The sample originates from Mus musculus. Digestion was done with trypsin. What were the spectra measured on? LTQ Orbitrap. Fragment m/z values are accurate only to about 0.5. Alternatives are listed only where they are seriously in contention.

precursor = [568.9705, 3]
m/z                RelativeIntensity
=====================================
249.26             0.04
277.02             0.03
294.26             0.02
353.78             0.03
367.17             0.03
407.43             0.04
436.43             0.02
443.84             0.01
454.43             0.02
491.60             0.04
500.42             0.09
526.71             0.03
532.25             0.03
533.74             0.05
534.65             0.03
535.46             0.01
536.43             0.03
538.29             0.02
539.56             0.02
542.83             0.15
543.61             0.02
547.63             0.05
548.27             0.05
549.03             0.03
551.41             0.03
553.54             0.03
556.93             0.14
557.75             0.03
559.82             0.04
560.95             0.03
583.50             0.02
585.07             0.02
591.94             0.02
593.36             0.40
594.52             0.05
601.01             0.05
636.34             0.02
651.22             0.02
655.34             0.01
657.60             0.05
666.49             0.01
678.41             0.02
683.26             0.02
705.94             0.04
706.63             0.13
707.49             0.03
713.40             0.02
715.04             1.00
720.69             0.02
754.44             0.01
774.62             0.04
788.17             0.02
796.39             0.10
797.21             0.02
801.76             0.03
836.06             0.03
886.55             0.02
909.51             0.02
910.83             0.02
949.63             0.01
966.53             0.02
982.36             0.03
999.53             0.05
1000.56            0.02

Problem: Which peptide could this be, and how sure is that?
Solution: LYDLNHNEIGELIR[Label:13C(6)]
Reliability: secure
Alternative assignments: n/a

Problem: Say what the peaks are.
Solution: y2+ 294.26, y3+ 407.43, y4+ 536.43, y5+ 593.36, y8+ 949.63, y10++ 601.01, y11++ 657.60, y12++ 715.04, y13++ 796.39, b8+ 999.53, b8++ 500.42, b9++ 556.93, a2+ 249.26, y6+ or b12++ 706.63, y5+ isotope 594.52, b8+ isotope 1000.56

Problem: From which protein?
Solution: U5 small nuclear ribonucleoprotein 200 kDa helicase (Snrnp200, Q6P4T2), residues 1153 to 1166.

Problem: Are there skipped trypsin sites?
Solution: No missed sites.

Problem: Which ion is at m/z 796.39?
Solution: Ion y13++ is the peak at m/z 796.39: the last 13 residues (YDLNHNEIGELIR), charge 2+.

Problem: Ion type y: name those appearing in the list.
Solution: y2, y3, y4, y5, y8, y10, y11, y12 and y13.